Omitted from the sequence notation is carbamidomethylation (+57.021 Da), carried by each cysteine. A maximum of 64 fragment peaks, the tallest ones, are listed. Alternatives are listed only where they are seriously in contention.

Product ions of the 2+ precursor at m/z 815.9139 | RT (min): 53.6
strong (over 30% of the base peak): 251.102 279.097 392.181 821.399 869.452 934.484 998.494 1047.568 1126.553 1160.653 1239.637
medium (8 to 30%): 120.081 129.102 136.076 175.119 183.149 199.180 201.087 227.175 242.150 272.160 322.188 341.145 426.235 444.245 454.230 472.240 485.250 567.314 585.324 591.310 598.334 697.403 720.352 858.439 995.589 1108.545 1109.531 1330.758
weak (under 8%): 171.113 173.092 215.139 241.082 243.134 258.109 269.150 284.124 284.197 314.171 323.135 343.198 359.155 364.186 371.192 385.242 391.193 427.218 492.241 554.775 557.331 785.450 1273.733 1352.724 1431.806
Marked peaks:
y1 +R	175.119
y2 +F	322.188
y3 +Y	485.250
y4 +L	598.334
y5 +V	697.403
y7 +GD	869.452
y8 +E	998.494
y9 +Q	1126.553
y10 +I	1239.637
y11 +I	1352.724
b2 +DY	279.097
b3 +I	392.181
y9-H2O	1108.545
y9-NH3	1109.531
y9-H2O^2	554.775
a2	251.102
a3	364.186
internal-II-CO	199.180
internal-II	227.175
internal-IQ	242.150
internal-QE	258.109
internal-IQE	371.192
immonium F	120.081
immonium Y	136.076
Hits:
1) DYIIQEGDVLYFR [99%]
Mods: none
Calculated monoisotopic mass: 1629.8039 Da
Precursor mass error: +5.7 ppm
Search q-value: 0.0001
Residues whose order the peaks leave open: D1-Y2, G7-D8

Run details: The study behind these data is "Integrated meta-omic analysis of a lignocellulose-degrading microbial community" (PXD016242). The sample: organism: SEM1b microbial consortium (Ruminiclostridium thermocellum, Coprothermobacter proteolyticus, Methanothermobacter thermautotrophicus and others); material: cells from culture; medium: spruce cellulose medium; time: 23 h. Digestion was done with trypsin. Peptides were fragmented with HCD and the spectra were recorded on Q Exactive.